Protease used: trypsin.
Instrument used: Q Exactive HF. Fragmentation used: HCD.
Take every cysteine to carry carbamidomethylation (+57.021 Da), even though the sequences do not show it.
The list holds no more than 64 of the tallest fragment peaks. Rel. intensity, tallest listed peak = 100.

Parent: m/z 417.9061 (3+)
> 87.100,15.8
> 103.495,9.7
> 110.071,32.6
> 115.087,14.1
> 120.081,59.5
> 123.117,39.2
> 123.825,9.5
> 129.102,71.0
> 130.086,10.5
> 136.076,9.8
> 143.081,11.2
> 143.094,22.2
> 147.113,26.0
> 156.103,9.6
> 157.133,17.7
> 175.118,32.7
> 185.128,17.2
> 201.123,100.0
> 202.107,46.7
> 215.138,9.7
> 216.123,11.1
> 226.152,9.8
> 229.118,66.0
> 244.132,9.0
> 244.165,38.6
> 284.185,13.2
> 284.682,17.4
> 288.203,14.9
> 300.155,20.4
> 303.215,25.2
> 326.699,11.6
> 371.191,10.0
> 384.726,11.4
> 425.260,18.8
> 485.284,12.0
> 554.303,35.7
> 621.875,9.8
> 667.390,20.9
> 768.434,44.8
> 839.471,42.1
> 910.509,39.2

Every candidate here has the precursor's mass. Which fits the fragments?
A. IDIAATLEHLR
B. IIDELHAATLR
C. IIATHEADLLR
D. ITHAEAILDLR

A, IDIAATLEHLR.

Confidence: secure, 99%
Assignments: 110.071 = imm. H, 115.087 = AA-CO internal, 143.081 = AA internal, 157.133 = IA-CO internal, 175.118 = y1, 185.128 = IA internal, 201.123 = a2, 215.138 = TL internal, 229.118 = b2, 288.203 = y2, 300.155 = DIA internal, 371.191 = DIAA internal, 384.726 = y6²⁺, 425.260 = y3, 554.303 = y4, 667.390 = y5, 768.434 = y6, 839.471 = y7, 910.509 = y8